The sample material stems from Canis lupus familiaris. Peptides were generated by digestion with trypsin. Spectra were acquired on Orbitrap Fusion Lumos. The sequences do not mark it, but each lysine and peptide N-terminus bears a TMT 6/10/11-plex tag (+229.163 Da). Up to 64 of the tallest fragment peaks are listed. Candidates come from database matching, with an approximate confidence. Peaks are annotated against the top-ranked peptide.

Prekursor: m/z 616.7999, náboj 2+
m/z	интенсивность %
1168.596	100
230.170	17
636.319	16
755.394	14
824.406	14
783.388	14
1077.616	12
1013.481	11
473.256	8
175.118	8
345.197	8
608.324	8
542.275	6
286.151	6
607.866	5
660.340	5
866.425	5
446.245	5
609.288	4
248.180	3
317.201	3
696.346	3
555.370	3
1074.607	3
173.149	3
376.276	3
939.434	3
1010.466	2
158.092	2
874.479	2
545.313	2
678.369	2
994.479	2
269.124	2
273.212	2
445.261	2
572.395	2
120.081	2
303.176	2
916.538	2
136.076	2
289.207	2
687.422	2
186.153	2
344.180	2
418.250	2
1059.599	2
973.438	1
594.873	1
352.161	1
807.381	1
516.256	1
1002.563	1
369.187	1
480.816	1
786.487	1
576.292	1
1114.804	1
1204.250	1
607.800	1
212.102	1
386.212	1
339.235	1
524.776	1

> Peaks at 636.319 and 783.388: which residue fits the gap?
Gap 147.069: phenylalanine (F), residue mass 147.068.

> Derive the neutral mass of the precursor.
1231.585 Da, from (m/z − 1.00728) × 2.

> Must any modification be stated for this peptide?
Yes, the peptide bears oxidation on M5.

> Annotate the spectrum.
{"230.170": "whole tag", "636.319": "b3+", "755.394": "a4+", "824.406": "y6-CH4SO+", "783.388": "b4+", "473.256": "b2+", "175.118": "y1+", "345.197": "b1+", "608.324": "a3+", "286.151": "y2-NH3+", "866.425": "b5-CH4SO+", "317.201": "a1+", "696.346": "y5-CH4SO+", "158.092": "y1-NH3+", "994.479": "b6-CH4SO+", "445.261": "a2+", "120.081": "imm. F", "303.176": "y2+", "136.076": "imm. Y", "607.800": "p-H2O++", "386.212": "y3-CH4SO+"}

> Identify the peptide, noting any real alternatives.
* DQYFM[Oxidation]QR (very strong)

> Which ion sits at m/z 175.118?
The m/z 175.118 peak is y1+, meaning the last residue (R), charge 1+.

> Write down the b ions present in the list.
b1, b2, b3 and b4.